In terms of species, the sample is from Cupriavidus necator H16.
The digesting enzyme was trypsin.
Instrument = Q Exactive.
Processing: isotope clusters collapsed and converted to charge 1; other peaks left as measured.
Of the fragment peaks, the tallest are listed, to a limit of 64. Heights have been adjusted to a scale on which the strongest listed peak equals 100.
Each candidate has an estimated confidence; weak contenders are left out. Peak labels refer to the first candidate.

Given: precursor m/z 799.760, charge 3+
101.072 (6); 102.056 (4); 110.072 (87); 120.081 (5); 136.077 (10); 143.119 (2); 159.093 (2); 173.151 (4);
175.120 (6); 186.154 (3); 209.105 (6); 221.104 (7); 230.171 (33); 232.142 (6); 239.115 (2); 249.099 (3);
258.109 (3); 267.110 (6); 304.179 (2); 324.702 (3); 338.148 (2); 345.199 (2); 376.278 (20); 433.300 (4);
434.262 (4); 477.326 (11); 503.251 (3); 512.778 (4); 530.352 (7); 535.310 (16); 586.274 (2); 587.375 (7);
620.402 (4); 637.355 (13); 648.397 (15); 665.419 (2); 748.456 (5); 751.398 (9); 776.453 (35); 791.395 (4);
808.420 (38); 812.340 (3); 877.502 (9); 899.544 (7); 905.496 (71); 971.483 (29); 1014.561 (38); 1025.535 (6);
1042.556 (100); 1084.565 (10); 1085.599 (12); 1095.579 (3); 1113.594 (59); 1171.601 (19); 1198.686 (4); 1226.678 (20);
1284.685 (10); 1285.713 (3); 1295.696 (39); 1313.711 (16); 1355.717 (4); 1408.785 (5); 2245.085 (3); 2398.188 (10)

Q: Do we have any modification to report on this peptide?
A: Yes, namely a TMT 6/10/11-plex tag on the N-terminus, carbamidomethylation on C15 and a TMT 6/10/11-plex tag on K17.

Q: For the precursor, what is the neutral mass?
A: 2396.258 Da, calculated as (m/z − 1.00728) × 3.

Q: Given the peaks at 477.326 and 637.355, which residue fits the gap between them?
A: Gap: 160.029 | Match: cysteine (C) with carbamidomethylation | Residue mass: 160.031

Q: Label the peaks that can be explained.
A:
y1	376.28
y2	477.33
y3	637.36
y4	751.40
y5	808.42
y6	971.48
y7	1084.57
y8	1171.60
y9	1284.69
y10	1355.72
b2	434.26
b3	535.31
b4	648.40
b5	776.45
b6	905.50
b7	1042.56
b8	1113.59
b9	1226.68
b10	1313.71
y5-NH3	791.40
b7-NH3	1025.54
b7-H2O 2+	512.78
b8-H2O	1095.58
b10-H2O	1295.70
b11-H2O	1408.79
a4	620.40
a5	748.46
a6	877.50
a7	1014.56
a8	1085.60
a9	1198.69
a10	1285.71
int HA	209.11
int EH-CO	239.12
int EH-H2O	249.10
int QE	258.11
int EH	267.11
int EHA	338.15
imm(Q)	101.07
imm(E)	102.06
imm(H)	110.07
imm(F)	120.08
imm(Y)	136.08
intact tag	230.17

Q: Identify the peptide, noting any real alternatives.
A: [TMT6plex]-GFTLQEHALSLYGNC[Carbamidomethyl]TK[TMT6plex]
ID confidence: 99%

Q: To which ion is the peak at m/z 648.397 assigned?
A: The ion b4 gives the peak at m/z 648.397; it corresponds to the first 4 residues (GFTL), charge 1+.

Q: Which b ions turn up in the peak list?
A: b2, b3, b4, b5, b6, b7, b8, b9 and b10.

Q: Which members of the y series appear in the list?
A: y1, y2, y3, y4, y5, y6, y7, y8, y9 and y10.

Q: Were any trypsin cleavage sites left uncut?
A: None present.